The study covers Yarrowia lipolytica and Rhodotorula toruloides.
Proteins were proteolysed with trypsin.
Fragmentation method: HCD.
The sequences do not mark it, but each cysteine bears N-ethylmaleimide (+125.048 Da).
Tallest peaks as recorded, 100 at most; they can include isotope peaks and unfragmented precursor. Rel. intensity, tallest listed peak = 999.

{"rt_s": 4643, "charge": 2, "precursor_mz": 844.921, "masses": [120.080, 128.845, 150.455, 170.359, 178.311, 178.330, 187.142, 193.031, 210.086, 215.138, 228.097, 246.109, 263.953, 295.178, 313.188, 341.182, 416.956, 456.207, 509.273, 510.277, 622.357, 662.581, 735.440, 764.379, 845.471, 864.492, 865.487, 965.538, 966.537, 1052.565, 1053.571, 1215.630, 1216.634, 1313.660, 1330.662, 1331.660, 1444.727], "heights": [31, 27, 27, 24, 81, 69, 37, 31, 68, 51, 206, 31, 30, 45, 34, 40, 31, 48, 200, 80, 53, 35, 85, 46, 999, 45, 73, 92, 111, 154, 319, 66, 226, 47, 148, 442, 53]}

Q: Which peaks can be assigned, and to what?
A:
120.080,Imm-F
215.138,TI internal
228.097,b3-H2O
246.109,b3
341.182,b4-H2O
456.207,b5-H2O
509.273,y5
510.277,y5 iso1
622.357,y6
735.440,y7
764.379,y14-NH3++
864.492,y8
965.538,y9
966.537,y9 iso1
1052.565,y10
1215.630,y11
1330.662,y12

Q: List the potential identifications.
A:
1. GSTIDYSTELIGSAFK (high)

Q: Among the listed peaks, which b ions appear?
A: b3.

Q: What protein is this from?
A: Iron-sulfur cluster assembly accessory protein Isa2 (Rt10032_c18g6020, A0A511KNP8, Rhodotorula toruloides), residues 194 to 209; the same sequence is also encoded elsewhere (other genes: 2).